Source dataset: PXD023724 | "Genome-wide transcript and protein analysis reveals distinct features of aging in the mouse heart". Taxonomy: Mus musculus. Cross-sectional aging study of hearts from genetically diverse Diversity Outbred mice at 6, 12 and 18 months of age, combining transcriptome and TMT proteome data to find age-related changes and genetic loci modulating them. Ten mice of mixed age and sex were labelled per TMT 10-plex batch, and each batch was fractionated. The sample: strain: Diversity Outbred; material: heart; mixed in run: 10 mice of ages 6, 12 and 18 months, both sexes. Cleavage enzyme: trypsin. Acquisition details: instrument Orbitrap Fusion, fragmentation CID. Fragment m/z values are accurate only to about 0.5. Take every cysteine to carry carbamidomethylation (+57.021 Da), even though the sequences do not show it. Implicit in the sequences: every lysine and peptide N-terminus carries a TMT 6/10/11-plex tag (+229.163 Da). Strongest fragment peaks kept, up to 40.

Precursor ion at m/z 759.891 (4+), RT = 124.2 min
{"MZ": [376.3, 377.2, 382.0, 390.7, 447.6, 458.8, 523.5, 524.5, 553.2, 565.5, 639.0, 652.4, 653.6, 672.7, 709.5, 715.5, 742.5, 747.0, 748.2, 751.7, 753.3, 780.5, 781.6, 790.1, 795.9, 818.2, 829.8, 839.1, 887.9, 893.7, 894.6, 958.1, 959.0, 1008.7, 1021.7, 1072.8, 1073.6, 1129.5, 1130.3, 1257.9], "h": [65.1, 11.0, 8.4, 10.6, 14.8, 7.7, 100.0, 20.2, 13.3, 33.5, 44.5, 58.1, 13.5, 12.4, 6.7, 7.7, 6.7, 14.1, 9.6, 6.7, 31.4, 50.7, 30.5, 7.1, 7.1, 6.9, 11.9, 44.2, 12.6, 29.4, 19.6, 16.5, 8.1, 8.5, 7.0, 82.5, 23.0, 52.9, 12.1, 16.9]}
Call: RIEGGSSNVFSM(ox)FEQTQIQEFK (0.99)
Backbone bonds with an ion: 12 of 21; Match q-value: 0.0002; Order not shown by the fragments: R1-G5, N8-V9, S11-F13, E14-Q15
Ions assigned: 523.5 (y2) | 1072.8 (b17++) | 376.3 (y1) | 652.4 (y3) | 1129.5 (b18++) | 780.5 (y4) | 639.0 (b10++) | 565.5 (b9++) | 781.6 (y4 iso1) | 893.7 (y5) | 524.5 (y2 iso1) | 894.6 (y5 iso1) | 1257.9 (b20++) | 958.1 (b15++) | 447.6 (y5++) | 747.0 (b12-H2O++) | 653.6 (y3 iso1) | 829.8 (b13++) | 377.2 (y1 iso1) | 390.7 (y4++) | 1008.7 (b16++) | 458.8 (b7++) | 1021.7 (y6) | 742.5 (b5)